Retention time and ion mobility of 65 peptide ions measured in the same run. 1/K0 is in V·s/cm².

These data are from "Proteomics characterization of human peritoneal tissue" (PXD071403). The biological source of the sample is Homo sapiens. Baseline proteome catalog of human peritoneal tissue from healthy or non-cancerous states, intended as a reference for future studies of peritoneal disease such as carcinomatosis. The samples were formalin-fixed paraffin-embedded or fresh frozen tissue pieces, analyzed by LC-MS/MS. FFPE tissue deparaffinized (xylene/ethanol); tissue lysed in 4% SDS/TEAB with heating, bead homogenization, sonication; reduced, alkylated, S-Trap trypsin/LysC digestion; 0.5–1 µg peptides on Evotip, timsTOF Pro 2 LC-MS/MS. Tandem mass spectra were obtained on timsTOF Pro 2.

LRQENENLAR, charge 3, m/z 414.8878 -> 1/K0 0.745, RT 10.2 min
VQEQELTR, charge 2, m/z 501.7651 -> 1/K0 0.835, RT 13.7 min
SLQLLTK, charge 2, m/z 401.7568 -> 1/K0 0.757, RT 44.0 min
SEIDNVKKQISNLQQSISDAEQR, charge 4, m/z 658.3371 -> 1/K0 0.884, RT 73.5 min
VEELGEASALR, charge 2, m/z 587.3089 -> 1/K0 0.889, RT 34.3 min
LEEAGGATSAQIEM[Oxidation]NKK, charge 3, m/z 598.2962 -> 1/K0 0.903, RT 16.5 min
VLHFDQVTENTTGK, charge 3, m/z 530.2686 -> 1/K0 0.776, RT 33.9 min
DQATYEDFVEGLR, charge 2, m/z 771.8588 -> 1/K0 1.013, RT 72.7 min
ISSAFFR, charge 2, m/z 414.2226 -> 1/K0 0.751, RT 41.3 min
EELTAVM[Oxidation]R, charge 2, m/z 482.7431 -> 1/K0 0.814, RT 19.0 min
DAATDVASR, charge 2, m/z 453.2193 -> 1/K0 0.793, RT 12.3 min
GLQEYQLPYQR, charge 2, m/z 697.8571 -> 1/K0 0.993, RT 47.5 min
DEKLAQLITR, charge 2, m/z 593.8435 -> 1/K0 0.933, RT 48.7 min
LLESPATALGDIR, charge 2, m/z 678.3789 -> 1/K0 0.967, RT 62.0 min
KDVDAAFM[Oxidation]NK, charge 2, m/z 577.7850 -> 1/K0 0.883, RT 13.8 min
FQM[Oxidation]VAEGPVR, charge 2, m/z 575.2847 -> 1/K0 0.874, RT 24.3 min
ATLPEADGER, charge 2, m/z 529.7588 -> 1/K0 0.837, RT 18.3 min
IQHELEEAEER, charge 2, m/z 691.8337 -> 1/K0 0.989, RT 18.4 min
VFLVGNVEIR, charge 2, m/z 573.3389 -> 1/K0 0.912, RT 63.6 min
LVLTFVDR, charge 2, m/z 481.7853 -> 1/K0 0.823, RT 57.3 min
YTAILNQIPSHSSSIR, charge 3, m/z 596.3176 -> 1/K0 0.852, RT 42.6 min
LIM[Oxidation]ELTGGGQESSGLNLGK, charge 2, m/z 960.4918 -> 1/K0 1.126, RT 53.2 min
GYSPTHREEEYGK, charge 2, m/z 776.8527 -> 1/K0 1.041, RT 10.4 min
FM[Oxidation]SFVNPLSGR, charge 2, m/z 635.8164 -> 1/K0 0.907, RT 59.3 min
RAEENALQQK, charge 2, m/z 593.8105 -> 1/K0 0.886, RT 6.6 min
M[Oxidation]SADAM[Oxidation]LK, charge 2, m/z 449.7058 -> 1/K0 0.775, RT 8.4 min
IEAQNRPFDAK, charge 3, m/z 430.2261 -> 1/K0 0.755, RT 17.1 min
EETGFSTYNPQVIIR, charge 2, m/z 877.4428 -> 1/K0 1.051, RT 59.3 min
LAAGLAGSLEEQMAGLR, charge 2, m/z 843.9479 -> 1/K0 1.066, RT 73.3 min
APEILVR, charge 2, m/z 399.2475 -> 1/K0 0.791, RT 28.6 min
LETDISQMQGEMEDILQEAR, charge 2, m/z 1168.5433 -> 1/K0 1.285, RT 85.7 min
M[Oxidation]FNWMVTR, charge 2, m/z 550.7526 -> 1/K0 0.858, RT 56.4 min
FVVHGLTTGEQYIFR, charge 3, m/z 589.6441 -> 1/K0 0.857, RT 63.4 min
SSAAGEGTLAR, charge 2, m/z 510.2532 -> 1/K0 0.824, RT 11.5 min
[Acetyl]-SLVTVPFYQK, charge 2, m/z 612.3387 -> 1/K0 0.938, RT 74.5 min
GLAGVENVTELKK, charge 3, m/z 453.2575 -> 1/K0 0.750, RT 35.1 min
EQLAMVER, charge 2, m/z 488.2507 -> 1/K0 0.842, RT 26.4 min
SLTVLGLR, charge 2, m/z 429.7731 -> 1/K0 0.800, RT 53.1 min
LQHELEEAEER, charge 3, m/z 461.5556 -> 1/K0 0.774, RT 19.9 min
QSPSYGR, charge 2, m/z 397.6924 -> 1/K0 0.753, RT 6.4 min
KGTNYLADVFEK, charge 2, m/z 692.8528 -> 1/K0 0.983, RT 54.6 min
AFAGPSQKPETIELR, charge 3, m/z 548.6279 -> 1/K0 0.797, RT 35.2 min
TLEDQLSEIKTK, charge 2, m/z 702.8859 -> 1/K0 1.008, RT 46.6 min
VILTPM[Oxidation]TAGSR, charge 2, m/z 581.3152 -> 1/K0 0.883, RT 25.0 min
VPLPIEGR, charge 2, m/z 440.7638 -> 1/K0 0.796, RT 34.0 min
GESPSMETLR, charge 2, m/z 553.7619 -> 1/K0 0.863, RT 25.9 min
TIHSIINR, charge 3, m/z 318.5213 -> 1/K0 0.683, RT 17.8 min
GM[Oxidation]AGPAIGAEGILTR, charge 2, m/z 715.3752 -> 1/K0 0.976, RT 49.5 min
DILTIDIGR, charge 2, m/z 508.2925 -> 1/K0 0.858, RT 64.8 min
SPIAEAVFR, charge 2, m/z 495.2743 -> 1/K0 0.816, RT 45.6 min
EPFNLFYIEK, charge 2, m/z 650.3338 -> 1/K0 0.929, RT 73.6 min
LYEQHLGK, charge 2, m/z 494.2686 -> 1/K0 0.859, RT 13.4 min
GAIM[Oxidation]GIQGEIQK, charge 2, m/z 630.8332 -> 1/K0 0.919, RT 33.3 min
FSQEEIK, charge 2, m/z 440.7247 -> 1/K0 0.807, RT 18.2 min
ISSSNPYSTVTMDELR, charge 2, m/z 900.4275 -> 1/K0 1.095, RT 54.8 min
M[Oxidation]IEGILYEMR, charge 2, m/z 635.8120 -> 1/K0 0.934, RT 62.4 min
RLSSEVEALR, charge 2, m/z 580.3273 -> 1/K0 0.921, RT 25.6 min
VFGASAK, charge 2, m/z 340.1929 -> 1/K0 0.698, RT 11.1 min
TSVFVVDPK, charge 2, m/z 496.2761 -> 1/K0 0.850, RT 28.9 min
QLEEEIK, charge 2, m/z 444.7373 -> 1/K0 0.821, RT 19.4 min
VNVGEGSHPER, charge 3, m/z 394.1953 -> 1/K0 0.718, RT 8.6 min
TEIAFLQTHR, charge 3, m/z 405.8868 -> 1/K0 0.742, RT 39.9 min
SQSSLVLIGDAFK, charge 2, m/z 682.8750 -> 1/K0 0.993, RT 69.6 min
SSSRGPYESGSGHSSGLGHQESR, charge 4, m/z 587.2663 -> 1/K0 0.869, RT 8.7 min
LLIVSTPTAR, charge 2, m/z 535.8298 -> 1/K0 0.848, RT 40.2 min